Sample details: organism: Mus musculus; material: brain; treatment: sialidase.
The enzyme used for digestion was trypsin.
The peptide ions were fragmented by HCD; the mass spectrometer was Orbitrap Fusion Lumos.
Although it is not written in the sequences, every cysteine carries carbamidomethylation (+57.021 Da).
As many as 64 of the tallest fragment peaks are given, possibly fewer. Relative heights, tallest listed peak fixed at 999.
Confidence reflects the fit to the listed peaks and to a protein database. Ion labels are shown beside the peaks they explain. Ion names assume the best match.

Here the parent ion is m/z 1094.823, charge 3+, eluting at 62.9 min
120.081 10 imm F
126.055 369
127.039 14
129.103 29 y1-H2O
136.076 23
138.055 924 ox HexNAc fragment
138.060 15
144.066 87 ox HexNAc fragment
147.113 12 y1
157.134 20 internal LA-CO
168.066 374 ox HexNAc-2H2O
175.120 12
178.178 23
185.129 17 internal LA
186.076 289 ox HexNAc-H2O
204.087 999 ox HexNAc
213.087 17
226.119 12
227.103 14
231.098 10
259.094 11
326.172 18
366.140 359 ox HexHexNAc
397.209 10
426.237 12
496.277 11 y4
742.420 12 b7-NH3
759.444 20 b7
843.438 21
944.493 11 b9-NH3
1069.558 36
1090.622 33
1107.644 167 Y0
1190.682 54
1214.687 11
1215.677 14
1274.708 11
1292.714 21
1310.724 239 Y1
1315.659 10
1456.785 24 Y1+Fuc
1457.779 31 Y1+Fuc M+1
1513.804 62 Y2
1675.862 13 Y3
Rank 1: VLTLAN(+2174.80)FTTK [very likely]
Calculated mass: 3281.4318 Da; Matched intensity: 83%; Backbone bonds with an ion: 3 of 9; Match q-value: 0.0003; Organism: Mus musculus